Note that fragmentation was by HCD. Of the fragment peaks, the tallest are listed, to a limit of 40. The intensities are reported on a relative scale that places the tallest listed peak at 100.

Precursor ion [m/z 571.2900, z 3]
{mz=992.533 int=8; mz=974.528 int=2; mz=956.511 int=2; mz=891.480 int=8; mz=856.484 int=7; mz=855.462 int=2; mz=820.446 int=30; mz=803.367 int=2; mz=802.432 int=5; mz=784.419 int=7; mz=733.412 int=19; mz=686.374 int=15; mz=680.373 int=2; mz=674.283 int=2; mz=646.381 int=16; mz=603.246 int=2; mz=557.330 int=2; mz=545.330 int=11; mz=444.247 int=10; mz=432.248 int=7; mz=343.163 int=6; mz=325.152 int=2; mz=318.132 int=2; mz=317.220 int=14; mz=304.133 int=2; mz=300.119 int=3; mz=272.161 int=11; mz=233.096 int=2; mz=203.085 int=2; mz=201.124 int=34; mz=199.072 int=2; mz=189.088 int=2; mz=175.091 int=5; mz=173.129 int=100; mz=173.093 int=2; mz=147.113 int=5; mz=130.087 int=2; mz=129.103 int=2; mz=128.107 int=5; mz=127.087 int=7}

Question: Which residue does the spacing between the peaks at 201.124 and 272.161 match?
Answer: The residue mass of alanine (A) is 71.037, which matches the gap of 71.037.

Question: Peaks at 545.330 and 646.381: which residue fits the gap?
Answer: The observed gap, 101.051, agrees with the residue mass of threonine (T), 101.048.

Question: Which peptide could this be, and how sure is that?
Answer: SIAMTSETASSTIDGLK
Est. probability: 99%

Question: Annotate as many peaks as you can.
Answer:
| m/z | ion |
|---|---|
| 129.103 | y1-18 |
| 130.087 | y1-17 |
| 147.113 | y1 |
| 173.093 | int. TA |
| 173.129 | a2 |
| 175.091 | int. AM-28 |
| 189.088 | int. TS |
| 201.124 | b2 |
| 203.085 | int. AM |
| 233.096 | int. MT |
| 272.161 | b3 |
| 300.119 | int. TSE-18 |
| 304.133 | int. AMT |
| 317.220 | y3 |
| 318.132 | int. TSE |
| 432.248 | y4 |
| 545.330 | y5 |
| 646.381 | y6 |
| 733.412 | y7 |
| 802.432 | y8-18 |
| 803.367 | b8-18 |
| 820.446 | y8 |
| 891.480 | y9 |
| 974.528 | y10-18 |
| 992.533 | y10 |

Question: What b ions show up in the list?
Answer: b2 and b3.

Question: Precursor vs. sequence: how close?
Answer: Against the calculated m/z of 571.2855, the error is +7.9 ppm.

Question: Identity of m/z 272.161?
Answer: For m/z 272.161, the assignment is b3: the first 3 residues (SIA), charge 1+.

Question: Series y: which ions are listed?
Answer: y1, y3, y4, y5, y6, y7, y8, y9 and y10.